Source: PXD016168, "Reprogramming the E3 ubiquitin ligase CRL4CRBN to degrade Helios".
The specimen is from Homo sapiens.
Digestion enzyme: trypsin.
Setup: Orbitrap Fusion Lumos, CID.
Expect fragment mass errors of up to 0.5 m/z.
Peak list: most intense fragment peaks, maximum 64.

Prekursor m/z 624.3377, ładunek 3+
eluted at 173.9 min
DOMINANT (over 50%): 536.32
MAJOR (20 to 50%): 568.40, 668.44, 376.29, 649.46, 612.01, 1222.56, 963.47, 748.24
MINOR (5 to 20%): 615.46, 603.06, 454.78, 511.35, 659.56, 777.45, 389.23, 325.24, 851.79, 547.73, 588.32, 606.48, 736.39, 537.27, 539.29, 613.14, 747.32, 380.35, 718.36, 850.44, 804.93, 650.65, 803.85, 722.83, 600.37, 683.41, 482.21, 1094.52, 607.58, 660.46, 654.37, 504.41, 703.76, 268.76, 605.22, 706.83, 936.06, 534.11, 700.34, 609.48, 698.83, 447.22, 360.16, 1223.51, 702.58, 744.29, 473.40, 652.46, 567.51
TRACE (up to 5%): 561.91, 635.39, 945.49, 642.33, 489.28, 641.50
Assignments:
| m/z | ion |
|---|---|
| 376.29 | y1 +K[TMT6plex] |
| 536.32 | y2 +C[Carbamidomethyl] |
| 268.76 | y2²⁺ |
| 649.46 | y3 +I |
| 325.24 | y3²⁺ |
| 777.45 | y4 +Q |
| 389.23 | y4²⁺ |
| 454.78 | y5²⁺ +M |
| 511.35 | y6²⁺ +L |
| 568.40 | y7²⁺ +N |
| 747.32 | y11²⁺ |
| 803.85 | y12²⁺ +I |
| 736.39 | b7 |
| 850.44 | b8 +N |
| 963.47 | b9 +L |
| 482.21 | b9²⁺ |
| 1094.52 | b10 +M |
| 547.73 | b10²⁺ |
| 1222.56 | b11 +Q |
| 612.01 | b11²⁺ |
| 668.44 | b12²⁺ +I |
| 748.24 | b13²⁺ +C[Carbamidomethyl] |
| 447.22 | b4-H2O |
| 605.22 | b6-H2O |
| 718.36 | b7-H2O |
| 945.49 | b9-H2O |
| 473.40 | b9-H2O²⁺ |
| 603.06 | b11-H2O²⁺ |
| 659.56 | b12-H2O²⁺ |
| 537.27 | y2 M+1 |
| 650.65 | y3 M+1 |
| 1223.51 | b11 M+1 |
Call: YTISSALNLMQIC[Carbamidomethyl]K[TMT6plex]
Match confidence: confident
PTMs: carbamidomethylation on C13 and a TMT 6/10/11-plex tag on K14
Chemical formula: C79[13C]4H140N19[15N]O24S2
Precursor mass error: +0.9 ppm
Bond coverage: 9 of 13
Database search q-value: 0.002
Order not shown by the fragments: Y1-T2, S4-L7